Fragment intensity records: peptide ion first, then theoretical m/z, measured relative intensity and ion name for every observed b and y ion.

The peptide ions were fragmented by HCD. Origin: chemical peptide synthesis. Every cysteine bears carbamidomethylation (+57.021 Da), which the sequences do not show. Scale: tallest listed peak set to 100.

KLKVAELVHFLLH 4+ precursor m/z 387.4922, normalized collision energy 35
156.077 100 y1
242.186 12 b2
265.160 3 y4(2+)
269.161 25 y2
333.690 29 y5(2+)
370.281 2 b3
382.245 16 y3
383.224 15 y6(2+)
389.241 1 b10(3+)
435.927 3 y11(3+)
439.766 9 y7(2+)
473.622 2 y12(3+)
504.287 7 y8(2+)
509.824 2 b9(2+)
529.313 23 y4
539.806 13 y9(2+)
589.340 7 y10(2+)
653.388 2 y11(2+)
666.372 19 y5
669.429 2 b6
782.513 3 b7
878.525 2 y7
881.582 2 b8
1007.567 1 y8
1078.604 1 y9

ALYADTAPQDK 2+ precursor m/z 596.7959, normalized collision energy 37
147.113 2 y1
185.128 22 b2
262.140 12 y2
348.192 9 b3
390.198 4 y3
419.229 1 b4
487.251 100 y4
534.256 1 b5
558.288 16 y5
659.336 17 y6
774.363 28 y7
845.400 28 y8
1008.463 15 y9
1121.547 1 y10

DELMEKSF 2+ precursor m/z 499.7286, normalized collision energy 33
166.086 52 y1
245.077 100 b2
253.118 11 y2
321.152 2 y5(2+)
358.161 16 b3
377.694 5 y6(2+)
381.213 29 y3
510.256 25 y4
641.296 33 y5
754.380 20 y6
833.371 3 b7

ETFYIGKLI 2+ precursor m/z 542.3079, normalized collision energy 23
132.102 31 y1
231.098 19 b2
245.186 17 y2
353.729 7 y6(2+)
373.281 6 y3
378.166 12 b3
420.219 2 b7(2+)
427.263 16 y7(2+)
430.302 100 y4
476.761 3 b8(2+)
477.787 3 y8(2+)
541.229 13 b4
543.386 65 y5
654.313 7 b5
706.450 46 y6
711.335 2 b6
839.430 9 b7
853.518 38 y7
952.514 23 b8
954.566 1 y8

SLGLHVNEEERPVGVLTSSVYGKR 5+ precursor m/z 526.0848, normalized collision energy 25
175.119 7 y1
180.621 1 y3(2+)
201.123 100 b2
258.145 3 b3
262.153 13 y4(2+)
311.687 5 y5(2+)
337.526 3 y9(3+)
355.203 17 y6(2+)
360.235 21 y3
398.719 15 y7(2+)
449.243 35 y8(2+)
505.785 17 y9(2+)
508.288 11 b5
523.299 83 y4
549.977 26 y15(3+)
592.992 7 y16(3+)
610.995 5 b17(3+)
622.367 15 y5
636.006 7 y17(3+)
669.016 5 b19(3+)
674.020 28 y18(3+)
681.891 5 y13(2+)
707.043 36 y19(3+)
752.729 14 y20(3+)
759.389 18 b14(2+)
796.431 19 y7
808.923 20 b15(2+)
809.431 19 y22(3+)
850.442 7 b8
865.465 8 b16(2+)
897.479 9 y8
1010.527 3 y18(2+)

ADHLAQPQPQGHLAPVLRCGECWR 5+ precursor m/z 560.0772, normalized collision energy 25
175.119 1 y1
187.071 1 b2
219.111 1 b4(2+)
254.629 1 b5(2+)
318.659 4 b6(2+)
324.130 3 b3
367.185 6 b7(2+)
431.214 5 b8(2+)
437.214 4 b4
444.882 1 y10(3+)
468.561 1 y11(3+)
508.251 8 b5
551.942 1 y13(3+)
568.758 1 y8(2+)
570.949 1 y14(3+)
613.635 1 y15(3+)
618.292 1 y9(2+)
636.310 26 b6
645.986 100 y16(3+)
666.819 7 y10(2+)
688.672 1 y17(3+)
702.337 3 y11(2+)
721.023 13 y18(3+)
732.871 1 b14(2+)
733.363 2 b7
758.879 2 y12(2+)
759.383 2 b21(3+)
827.409 1 y13(2+)
855.919 3 y14(2+)
861.421 1 b8
919.949 1 y15(2+)
968.475 4 y16(2+)

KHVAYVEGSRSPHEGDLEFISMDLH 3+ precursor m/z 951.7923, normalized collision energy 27
156.077 100 y1
266.161 23 b2
269.161 40 y2
365.230 24 b3
384.188 8 y3
436.267 11 b4
599.330 12 b5
602.260 17 y5
698.398 6 b6
789.395 12 b14(2+)
827.441 5 b7
862.413 20 y7
875.419 15 b16(2+)
996.482 10 b18(2+)
1013.968 13 y18(2+)
1070.016 9 b19(2+)
1078.489 15 y19(2+)
1104.539 7 y9
1126.558 13 b20(2+)
1128.024 15 y20(2+)
1209.555 9 y21(2+)
1245.074 35 y22(2+)
1293.108 27 b23(2+)
1294.608 27 y23(2+)
1349.650 20 b24(2+)

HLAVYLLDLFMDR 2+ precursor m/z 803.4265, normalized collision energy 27
175.119 25 y1
251.150 80 b2
322.187 33 b3
421.256 17 b4
681.339 20 y5
796.366 19 y6
909.450 17 y7
1022.534 20 y8
1185.597 47 y9
1284.666 34 y10
1355.703 100 y11
1468.787 24 y12

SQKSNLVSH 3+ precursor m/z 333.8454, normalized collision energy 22
156.077 82 y1
171.592 5 y3(2+)
216.098 19 b2
228.134 14 y4(2+)
243.109 81 y2
285.156 4 y5(2+)
329.680 4 b6(2+)
342.177 100 y3
392.719 69 y7(2+)
431.225 9 b4
455.261 19 y4
456.749 9 y8(2+)
545.268 35 b5
656.336 16 y6
658.352 13 b6

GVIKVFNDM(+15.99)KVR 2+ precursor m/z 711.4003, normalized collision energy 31
157.097 14 b2
175.119 27 y1
270.181 28 b3
274.187 4 y2
398.276 16 b4
402.282 5 y3
497.345 60 b5
512.766 8 y8(2+)
549.318 22 y4
576.813 72 y9(2+)
633.355 49 y10(2+)
644.413 12 b6
664.345 10 y5
682.890 5 y11(2+)
778.388 20 y6
873.483 10 b8
925.456 100 y7
1024.524 94 y8
1152.619 38 y9

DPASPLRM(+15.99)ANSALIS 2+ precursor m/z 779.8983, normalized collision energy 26
106.050 1 y1
213.087 3 b2
219.134 15 y2
284.124 8 b3
332.218 3 y3
371.156 14 b4
403.255 1 y4
468.209 1 b5
478.237 2 b9(2+)
490.287 1 y5
535.258 10 b10(2+)
578.774 28 b11(2+)
581.293 1 b6
594.824 1 y11(2+)
604.330 1 y6
614.293 100 b12(2+)
670.835 99 b13(2+)
675.367 1 y7
722.385 1 y14(2+)
727.377 16 b14(2+)
737.394 1 b7
884.429 1 b8
955.467 3 b9
978.504 1 y9
1069.510 4 b10
1156.542 3 b11
1188.641 6 y11
1227.579 21 b12
1275.673 2 y12
1340.663 24 b13